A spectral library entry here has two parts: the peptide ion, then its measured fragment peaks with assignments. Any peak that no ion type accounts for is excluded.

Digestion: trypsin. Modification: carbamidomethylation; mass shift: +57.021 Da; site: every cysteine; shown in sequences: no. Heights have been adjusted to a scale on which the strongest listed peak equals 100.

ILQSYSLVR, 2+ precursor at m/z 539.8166
84.05	17	immonium Q-NH3
86.10	100	immonium L/I
101.07	12	immonium Q
136.08	38	immonium Y
175.12	11	y1
199.18	39	a2
227.18	12	b2
417.73	12	y7-H2O++
474.30	11	y4
637.37	8	y5
724.40	25	y6
852.46	24	y7
Confidence: 99%